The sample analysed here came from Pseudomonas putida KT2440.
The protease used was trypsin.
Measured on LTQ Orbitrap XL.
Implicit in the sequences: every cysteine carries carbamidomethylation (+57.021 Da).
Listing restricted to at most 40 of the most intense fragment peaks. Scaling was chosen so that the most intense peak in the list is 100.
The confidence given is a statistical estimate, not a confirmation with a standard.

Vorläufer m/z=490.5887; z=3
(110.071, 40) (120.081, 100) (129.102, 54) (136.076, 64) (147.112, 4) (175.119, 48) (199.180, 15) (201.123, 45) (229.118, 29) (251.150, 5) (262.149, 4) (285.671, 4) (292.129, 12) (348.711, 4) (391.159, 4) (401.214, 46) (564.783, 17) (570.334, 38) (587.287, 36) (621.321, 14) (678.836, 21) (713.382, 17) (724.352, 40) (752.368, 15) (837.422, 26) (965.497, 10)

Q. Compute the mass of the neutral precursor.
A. First m/z − 1.00728, then × 3: 1468.744 Da.

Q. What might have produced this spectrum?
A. IDLYQLHWPER, 0.99

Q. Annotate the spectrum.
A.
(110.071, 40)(imm(H)) (120.081, 100)(unassigned) (129.102, 54)(unassigned) (136.076, 64)(imm(Y)) (147.112, 4)(unassigned) (175.119, 48)(y1) (199.180, 15)(unassigned) (201.123, 45)(a2) (229.118, 29)(b2) (251.150, 5)(int LH) (262.149, 4)(unassigned) (285.671, 4)(unassigned) (292.129, 12)(int YQ) (348.711, 4)(unassigned) (391.159, 4)(unassigned) (401.214, 46)(y3) (564.783, 17)(y8++) (570.334, 38)(unassigned) (587.287, 36)(y4) (621.321, 14)(y9++) (678.836, 21)(y10++) (713.382, 17)(unassigned) (724.352, 40)(y5) (752.368, 15)(unassigned) (837.422, 26)(unassigned) (965.497, 10)(y7)

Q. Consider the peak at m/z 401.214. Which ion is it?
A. Peak m/z 401.214 -> y3: the last 3 residues (PER), charge 1+.

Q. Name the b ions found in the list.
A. b2.

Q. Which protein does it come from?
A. Protein tas (tas, Q88N98), residues 126 to 136.